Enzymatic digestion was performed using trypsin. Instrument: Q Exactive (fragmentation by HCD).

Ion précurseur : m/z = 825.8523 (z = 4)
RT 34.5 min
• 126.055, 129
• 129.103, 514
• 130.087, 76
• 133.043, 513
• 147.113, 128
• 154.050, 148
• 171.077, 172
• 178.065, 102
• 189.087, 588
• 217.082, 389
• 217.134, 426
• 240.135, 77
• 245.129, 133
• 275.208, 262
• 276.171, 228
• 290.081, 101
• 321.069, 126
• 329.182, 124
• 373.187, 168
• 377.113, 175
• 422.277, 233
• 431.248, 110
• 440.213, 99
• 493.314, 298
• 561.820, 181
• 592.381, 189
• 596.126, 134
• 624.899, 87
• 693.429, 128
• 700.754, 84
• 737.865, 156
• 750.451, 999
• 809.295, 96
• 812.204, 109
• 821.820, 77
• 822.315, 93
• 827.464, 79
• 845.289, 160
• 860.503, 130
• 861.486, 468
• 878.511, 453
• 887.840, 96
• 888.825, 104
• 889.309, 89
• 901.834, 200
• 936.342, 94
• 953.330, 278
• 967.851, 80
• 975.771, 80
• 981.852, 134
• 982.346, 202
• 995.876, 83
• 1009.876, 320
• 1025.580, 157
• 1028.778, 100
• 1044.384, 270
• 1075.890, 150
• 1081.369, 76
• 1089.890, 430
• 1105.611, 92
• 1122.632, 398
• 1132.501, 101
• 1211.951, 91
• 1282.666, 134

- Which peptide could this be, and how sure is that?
  SEC(cam)C(cam)C(cam)DGGRGWGPHC(cam)EIC(cam)PFQGTVAFKK (99%)

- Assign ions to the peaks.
  - y1 +K, 147.113
- y2 +K, 275.208
- y3 +F, 422.277
- y4 +A, 493.314
- y5 +V, 592.381
- y6 +T, 693.429
- y7 +G, 750.451
- y8 +Q, 878.511
- y9 +F, 1025.580
- y10 +P, 1122.632
- y10²⁺, 561.820
- y11 +C(cam), 1282.666
- y26³⁺, 1028.778
- b2 +SE, 217.082
- b3 +C(cam), 377.113
- b6 +C(cam)C(cam)D, 812.204
- b16²⁺, 953.330
- b17²⁺ +I, 1009.876
- b18²⁺ +C(cam), 1089.890
- b20²⁺ +PF, 1211.951
- y1-H2O, 129.103
- y1-NH3, 130.087
- y8-H2O, 860.503
- y8-NH3, 861.486
- y8-NH3²⁺, 431.248
- y10-NH3, 1105.611
- b18-NH3²⁺, 1081.369
- a2, 189.087
- PF-CO internal, 217.134
- PF internal, 245.129
- FK internal, 276.171
- EC(cam) internal, 290.081
- C(cam)C(cam) internal, 321.069
- GTVA internal, 329.182
- PFQ internal, 373.187
- C(cam)C(cam)C(cam)D internal, 596.126
- Imm-C(cam), 133.043

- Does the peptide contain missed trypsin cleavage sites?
  The number of missed sites is 2: after R9 and K27.

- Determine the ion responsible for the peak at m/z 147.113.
  The ion y1 accounts for m/z 147.113: the last residue (K), charge 1+.

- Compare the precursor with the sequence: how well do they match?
  By calculation the m/z is 825.8530, which means an error of -0.8 ppm.

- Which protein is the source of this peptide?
  Fibrillin-1 (FBN1, P35555), residues 2361 to 2388.